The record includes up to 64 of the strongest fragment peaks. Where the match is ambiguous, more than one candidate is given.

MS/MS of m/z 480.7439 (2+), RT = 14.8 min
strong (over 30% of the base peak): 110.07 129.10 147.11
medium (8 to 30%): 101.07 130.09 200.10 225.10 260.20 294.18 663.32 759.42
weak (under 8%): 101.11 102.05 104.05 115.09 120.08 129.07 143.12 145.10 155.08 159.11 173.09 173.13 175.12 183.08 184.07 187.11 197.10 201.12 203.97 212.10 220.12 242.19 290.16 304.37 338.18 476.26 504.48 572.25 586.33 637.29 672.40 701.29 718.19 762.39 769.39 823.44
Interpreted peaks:
* 101.11 = Imm-K
* 102.05 = Imm-E
* 104.05 = Imm-M
* 110.07 = Imm-H
* 129.10 = y1-H2O
* 130.09 = y1-NH3
* 147.11 = y1
* 173.13 = internal SI-CO
* 197.10 = a2
* 201.12 = internal SI
* 225.10 = b2
* 242.19 = y2-H2O
* 260.20 = y2
* 338.18 = b3
* 476.26 = y4
* 572.25 = b5
* 701.29 = b6
* 759.42 = y7-CH4SO
Call: HSIM(+15.99)SELK (high, 99%)
Modifications: oxidation on M4
Molecular formula: C40H69N11O14S
Theoretical neutral mass: 959.4746 Da
Precursor error: -1.4 ppm
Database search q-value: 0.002
Order not fixed by the main ion series: H1-S2

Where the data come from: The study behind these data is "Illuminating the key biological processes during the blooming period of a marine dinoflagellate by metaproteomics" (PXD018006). Material from Prorocentrum donghaiense was analysed. The sample: material: cells (field phytoplankton); setting: coastal sea, dinoflagellate bloom area; extract: tryptic peptides, high-pH reversed-phase fraction. Protein digestion was performed with trypsin. Recorded with HCD fragmentation (instrument: Q Exactive HF).